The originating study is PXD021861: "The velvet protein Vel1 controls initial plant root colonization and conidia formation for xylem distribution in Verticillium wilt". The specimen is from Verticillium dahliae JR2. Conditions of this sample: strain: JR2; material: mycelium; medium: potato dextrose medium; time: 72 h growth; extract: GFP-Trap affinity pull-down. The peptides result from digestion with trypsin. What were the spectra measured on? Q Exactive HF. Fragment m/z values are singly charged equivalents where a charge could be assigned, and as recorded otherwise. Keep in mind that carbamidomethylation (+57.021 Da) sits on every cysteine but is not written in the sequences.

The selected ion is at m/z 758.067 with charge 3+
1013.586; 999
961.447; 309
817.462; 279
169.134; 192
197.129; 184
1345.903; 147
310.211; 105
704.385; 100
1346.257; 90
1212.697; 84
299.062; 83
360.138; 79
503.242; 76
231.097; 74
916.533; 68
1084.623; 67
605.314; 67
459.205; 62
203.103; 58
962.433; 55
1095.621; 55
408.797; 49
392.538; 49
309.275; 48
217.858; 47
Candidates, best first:
#1 TEEVKTDSAVGAAPVLVTEEVK | 99%
Modified residues: none | Calculated monoisotopic mass: 2271.1846 Da | Share of listed intensity explained: 77% | Bonds covered: 10 of 21 | Observed mass: 2271.179 Da | Residues whose order the peaks leave open: T1-E2, K5-A9, V10-A12, T18-K22
Explained peaks:
y5 605.314
y6 704.385
y7 817.462
y8 916.533
y9 1013.586
y10 1084.623
b2 231.097
b3 360.138
b4 459.205
b9 961.447
a2 203.103
int. PV-CO 169.134
int. PV 197.129
int. PVL 310.211